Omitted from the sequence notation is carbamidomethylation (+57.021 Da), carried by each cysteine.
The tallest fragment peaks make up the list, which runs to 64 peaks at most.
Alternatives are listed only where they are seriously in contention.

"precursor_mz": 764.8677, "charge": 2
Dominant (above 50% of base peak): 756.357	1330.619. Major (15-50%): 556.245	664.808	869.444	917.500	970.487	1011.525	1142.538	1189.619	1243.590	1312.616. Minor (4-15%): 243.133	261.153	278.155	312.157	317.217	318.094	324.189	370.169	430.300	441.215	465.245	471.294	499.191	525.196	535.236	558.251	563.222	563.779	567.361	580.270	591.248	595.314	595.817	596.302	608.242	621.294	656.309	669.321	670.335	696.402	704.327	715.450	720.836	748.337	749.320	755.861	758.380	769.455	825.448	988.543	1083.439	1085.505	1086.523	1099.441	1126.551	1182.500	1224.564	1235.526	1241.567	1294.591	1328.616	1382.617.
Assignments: 317.217 [y3] | 318.094 [int SN[+0.9840]D] | 430.300 [y4] | 563.779 [y9²⁺] | 567.361 [y5] | 621.294 [y10²⁺] | 664.808 [y11²⁺] | 696.402 [y6] | 755.861 [prec-H2O²⁺] | 756.357 [prec-NH3²⁺] | 825.448 [y7] | 1011.525 [y8] | 1099.441 [b9] | 1126.551 [y9] | 1224.564 [y10-NH3] | 1241.567 [y10] | 1328.616 [y11] | 1382.617 [b12]
Best hit: SLSN[+0.9840]DWEEHLAVK
Confidence in the match: 0.99
Chemical formula: C67H101N17O24; Monoisotopic mass: 1527.7205 Da; Mass error: +0.2 ppm; Explained intensity: 30%; Precursor neutral mass: 1527.721 Da; Residues whose order the peaks leave open: S1-L2, A11-V12

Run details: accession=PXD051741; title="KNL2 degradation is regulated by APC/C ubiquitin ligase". The sample was obtained from Arabidopsis thaliana. Conditions of this sample: extract: IgG bead affinity purification, in-gel tryptic digest. The enzyme used for digestion was trypsin. Analysis was carried out on maXis.